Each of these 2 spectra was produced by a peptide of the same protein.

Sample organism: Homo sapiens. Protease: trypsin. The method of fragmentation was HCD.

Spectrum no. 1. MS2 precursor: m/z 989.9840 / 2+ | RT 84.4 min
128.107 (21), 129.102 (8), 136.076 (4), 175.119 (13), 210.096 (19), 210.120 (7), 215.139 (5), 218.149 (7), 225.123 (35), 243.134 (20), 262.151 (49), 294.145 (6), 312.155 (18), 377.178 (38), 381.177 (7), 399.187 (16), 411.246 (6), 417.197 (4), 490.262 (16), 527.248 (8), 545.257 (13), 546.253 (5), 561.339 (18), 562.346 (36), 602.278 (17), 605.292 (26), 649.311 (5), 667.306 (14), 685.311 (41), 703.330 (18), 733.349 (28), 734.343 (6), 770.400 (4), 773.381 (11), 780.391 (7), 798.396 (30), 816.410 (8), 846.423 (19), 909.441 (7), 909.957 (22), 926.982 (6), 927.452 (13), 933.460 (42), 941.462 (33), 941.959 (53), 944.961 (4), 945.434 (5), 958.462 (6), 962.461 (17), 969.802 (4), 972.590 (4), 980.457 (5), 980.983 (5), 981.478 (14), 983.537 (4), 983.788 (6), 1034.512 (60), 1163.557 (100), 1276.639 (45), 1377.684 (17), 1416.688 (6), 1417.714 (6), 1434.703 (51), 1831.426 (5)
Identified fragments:
175.119,y1
262.151,y2
377.178,y3
490.262,y4
605.292,y5
733.349,y6
933.460,y8
1034.512,y9
1163.557,y10
1276.639,y11
1377.684,y12
1434.703,y13
243.134,b2
417.197,b4
545.257,b5
602.278,b6
703.330,b7
816.410,b8
1416.688,y13-H2O
225.123,b2-H2O
312.155,b3-H2O
399.187,b4-H2O
527.248,b5-H2O
685.311,b7-H2O
798.396,b8-H2O
128.107,a1
215.139,a2
980.983,p-H2O²⁺
Likeliest peptide: (ac)-LSSSQGTIETSLQDIDSR (high)

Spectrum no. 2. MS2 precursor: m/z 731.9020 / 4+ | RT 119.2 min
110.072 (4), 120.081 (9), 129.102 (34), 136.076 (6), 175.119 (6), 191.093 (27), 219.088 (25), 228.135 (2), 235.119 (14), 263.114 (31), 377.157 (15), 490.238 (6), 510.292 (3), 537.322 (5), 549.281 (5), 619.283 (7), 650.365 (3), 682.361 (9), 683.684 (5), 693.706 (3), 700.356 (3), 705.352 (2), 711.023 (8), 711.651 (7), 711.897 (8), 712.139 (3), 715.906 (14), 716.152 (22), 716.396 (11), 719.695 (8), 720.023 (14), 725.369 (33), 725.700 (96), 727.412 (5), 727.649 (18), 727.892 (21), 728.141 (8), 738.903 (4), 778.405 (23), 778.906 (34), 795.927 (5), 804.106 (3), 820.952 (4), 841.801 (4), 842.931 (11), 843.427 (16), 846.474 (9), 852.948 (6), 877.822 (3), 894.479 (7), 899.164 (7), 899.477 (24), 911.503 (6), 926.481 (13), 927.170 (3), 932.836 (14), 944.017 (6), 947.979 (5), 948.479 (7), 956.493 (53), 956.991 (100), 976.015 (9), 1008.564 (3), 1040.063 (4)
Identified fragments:
175.119,y1
549.281,y4
682.361,y11²⁺
738.903,y12²⁺
795.927,y13²⁺
852.948,y14²⁺
926.481,y15²⁺
976.015,y16²⁺
1040.063,y17²⁺
693.706,y17³⁺
804.106,y20³⁺
841.801,y21³⁺
932.836,y24³⁺
846.474,b8
537.322,b10²⁺
650.365,y11-CH4SO²⁺
820.952,y14-CH4SO²⁺
894.479,y15-CH4SO²⁺
944.017,y16-CH4SO²⁺
715.906,p-CH4SO⁴⁺
727.649,p-NH3⁴⁺
120.081,imm(F)
716.152,p-CH4SO⁴⁺ M+1
Likeliest peptide: KTGDLFAIKVFNNISFLRPVDVQM(ox)R (high)

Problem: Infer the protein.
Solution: Serine/threonine-protein kinase TBK1 (TBK1, Q9UHD2).

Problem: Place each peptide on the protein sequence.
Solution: KTGDLFAIKVFNNISFLRPVDVQMR (30-54), LSSSQGTIETSLQDIDSR (508-525).

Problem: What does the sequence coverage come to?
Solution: 6% (43 of 729 residues).